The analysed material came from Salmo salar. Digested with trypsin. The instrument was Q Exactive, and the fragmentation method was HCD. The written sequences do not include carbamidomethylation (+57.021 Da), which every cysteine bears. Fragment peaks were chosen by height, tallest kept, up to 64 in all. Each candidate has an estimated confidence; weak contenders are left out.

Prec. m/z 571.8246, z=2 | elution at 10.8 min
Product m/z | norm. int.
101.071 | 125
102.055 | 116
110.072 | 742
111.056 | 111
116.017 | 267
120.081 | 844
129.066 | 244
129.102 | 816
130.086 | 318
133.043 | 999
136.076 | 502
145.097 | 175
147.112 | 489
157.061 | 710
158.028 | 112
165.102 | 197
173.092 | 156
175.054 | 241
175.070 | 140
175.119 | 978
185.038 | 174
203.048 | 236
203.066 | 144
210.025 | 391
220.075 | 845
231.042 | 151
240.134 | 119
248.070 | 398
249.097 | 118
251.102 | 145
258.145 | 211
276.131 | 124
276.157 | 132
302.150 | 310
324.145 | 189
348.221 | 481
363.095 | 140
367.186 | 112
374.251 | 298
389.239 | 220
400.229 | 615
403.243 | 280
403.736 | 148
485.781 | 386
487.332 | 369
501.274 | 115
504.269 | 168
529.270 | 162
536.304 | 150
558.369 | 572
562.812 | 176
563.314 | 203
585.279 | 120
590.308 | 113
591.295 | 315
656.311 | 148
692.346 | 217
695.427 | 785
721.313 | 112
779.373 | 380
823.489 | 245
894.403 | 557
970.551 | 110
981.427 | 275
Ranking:
* ATFQHAIAKR, very strong
Modified residues: none | Chemical formula: C51H83N17O13 | Theoretical neutral mass: 1141.6356 Da | Error: -0.9 ppm | Intensity explained: 38% | Bonds covered: 8 of 9 | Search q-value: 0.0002 | From protein: Albumin 2 (alb2, Q03156) | Residues: 201-210 | Protein's organism: Salmo salar
Labelled peaks: 101.07 imm(Q), 110.07 imm(H), 120.08 imm(F), 145.10 a2, 173.09 b2, 175.12 y1, 302.15 b3-H2O, 348.22 y6++, 374.25 y3, 403.74 y7-NH3++, 485.78 y8++, 487.33 y4, 536.30 y9++, 558.37 y5, 562.81 precursor-H2O++, 563.31 precursor-NH3++, 585.28 b5, 656.31 b6, 695.43 y6, 823.49 y7, 970.55 y8
Further peaks fit a co-eluting peptide: CSDSTSDLEK, 2+, precursor 571.24. Ions: 147.11 y1, 248.07 b2, 276.16 y2, 363.10 b3, 389.24 y3, 504.27 y4, 591.30 y5, 692.35 y6, 779.37 y7, 894.40 y8